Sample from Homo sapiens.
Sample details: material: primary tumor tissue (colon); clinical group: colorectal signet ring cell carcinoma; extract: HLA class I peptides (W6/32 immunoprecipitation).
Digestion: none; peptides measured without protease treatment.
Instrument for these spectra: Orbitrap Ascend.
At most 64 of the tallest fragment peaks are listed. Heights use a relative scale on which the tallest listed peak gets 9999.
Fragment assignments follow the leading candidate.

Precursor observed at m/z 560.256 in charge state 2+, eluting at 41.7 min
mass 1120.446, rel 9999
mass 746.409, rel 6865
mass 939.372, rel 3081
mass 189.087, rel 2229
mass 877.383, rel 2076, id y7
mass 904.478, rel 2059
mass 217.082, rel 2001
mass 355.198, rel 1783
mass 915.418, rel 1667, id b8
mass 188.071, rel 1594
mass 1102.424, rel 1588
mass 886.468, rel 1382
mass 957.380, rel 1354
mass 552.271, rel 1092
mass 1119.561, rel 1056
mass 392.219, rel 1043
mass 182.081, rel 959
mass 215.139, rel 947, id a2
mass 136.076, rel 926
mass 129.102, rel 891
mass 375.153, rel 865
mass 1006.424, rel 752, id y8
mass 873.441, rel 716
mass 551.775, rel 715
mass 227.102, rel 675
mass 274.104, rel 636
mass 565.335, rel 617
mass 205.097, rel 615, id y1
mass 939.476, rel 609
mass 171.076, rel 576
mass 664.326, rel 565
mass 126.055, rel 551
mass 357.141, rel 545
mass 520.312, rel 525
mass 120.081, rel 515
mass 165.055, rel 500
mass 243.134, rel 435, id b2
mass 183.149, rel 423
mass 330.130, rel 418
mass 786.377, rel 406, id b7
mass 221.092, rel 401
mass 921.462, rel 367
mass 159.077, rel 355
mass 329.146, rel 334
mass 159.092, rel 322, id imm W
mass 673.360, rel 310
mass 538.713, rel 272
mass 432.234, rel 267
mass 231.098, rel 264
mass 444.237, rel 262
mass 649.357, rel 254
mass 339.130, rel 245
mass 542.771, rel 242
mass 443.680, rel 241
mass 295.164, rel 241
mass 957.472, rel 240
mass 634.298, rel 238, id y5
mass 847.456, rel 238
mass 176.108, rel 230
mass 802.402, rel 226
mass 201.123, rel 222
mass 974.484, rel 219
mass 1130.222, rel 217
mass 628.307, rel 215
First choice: IENEGRSEW
Posterior probability: 90%
Other candidates: none
Mods: none; Theoretical neutral mass: 1118.4993 Da; Backbone bonds with an ion: 5 of 8; Taxon: Homo sapiens; Neutral mass: 1118.497 Da; Residues whose order the peaks leave open: N3-E4, G5-S7
Likely also present: SEGTPEKPLY (2+), giving y1 182.081, b2 217.082, b3 274.104, y2 295.164, b4 375.153, y3 392.219, y4 520.312, y5 649.357, y6 746.409, y7 847.456, y8 904.478, b9 939.476